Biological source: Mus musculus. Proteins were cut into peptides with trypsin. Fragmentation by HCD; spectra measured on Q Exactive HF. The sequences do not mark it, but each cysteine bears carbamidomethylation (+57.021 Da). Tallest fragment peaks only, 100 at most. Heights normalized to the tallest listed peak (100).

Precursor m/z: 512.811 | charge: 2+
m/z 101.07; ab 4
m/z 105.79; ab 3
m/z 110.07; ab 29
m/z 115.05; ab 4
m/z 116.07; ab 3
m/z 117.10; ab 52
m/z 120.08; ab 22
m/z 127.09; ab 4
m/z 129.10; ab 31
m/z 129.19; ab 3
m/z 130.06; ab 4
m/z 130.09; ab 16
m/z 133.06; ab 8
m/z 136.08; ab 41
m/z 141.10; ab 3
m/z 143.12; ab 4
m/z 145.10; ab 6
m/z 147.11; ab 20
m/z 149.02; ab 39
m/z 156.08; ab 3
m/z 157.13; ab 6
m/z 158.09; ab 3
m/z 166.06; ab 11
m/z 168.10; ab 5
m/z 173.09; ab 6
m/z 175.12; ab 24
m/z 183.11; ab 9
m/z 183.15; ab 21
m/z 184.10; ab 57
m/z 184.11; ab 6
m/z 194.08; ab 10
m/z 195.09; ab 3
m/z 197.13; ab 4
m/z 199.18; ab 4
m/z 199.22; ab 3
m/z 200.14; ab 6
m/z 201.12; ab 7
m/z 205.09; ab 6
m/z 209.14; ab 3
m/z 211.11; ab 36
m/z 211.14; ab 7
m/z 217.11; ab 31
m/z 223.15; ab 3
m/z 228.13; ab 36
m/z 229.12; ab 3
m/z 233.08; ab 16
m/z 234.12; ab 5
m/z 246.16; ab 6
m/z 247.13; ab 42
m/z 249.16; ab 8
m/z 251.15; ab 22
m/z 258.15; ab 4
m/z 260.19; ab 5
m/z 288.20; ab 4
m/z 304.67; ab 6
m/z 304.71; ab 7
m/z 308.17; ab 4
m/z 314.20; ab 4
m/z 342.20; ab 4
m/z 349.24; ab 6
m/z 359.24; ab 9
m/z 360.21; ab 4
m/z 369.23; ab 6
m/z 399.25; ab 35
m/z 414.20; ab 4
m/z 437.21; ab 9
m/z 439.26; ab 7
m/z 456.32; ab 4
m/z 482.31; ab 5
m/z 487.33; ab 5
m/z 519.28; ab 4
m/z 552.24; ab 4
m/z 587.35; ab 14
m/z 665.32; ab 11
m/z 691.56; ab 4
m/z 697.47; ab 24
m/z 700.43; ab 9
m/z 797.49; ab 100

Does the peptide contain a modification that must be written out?
Yes. Modification entry: succinylation on K5.

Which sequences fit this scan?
{"VQPIK(succ)LAR": "confident"}

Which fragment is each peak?
101.07 imm Q, 158.09 y(1)-17, 175.12 y(1), 200.14 a(2), 211.11 b(2)-17, 228.13 b(2), 246.16 y(2), 359.24 y(3), 399.25 y(6)^2, 439.26 internal PIK(succ), 587.35 y(4), 700.43 y(5), 797.49 y(6)

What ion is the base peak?
The ion y(6) gives the peak at m/z 797.49; it corresponds to the last 6 residues (PIKLAR), charge 1+.

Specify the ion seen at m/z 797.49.
m/z 797.49 corresponds to y(6), i.e. the last 6 residues (PIKLAR), charge 1+.

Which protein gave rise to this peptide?
Small ribosomal subunit protein eS28 (Rps28, P62858), residues 6 to 13.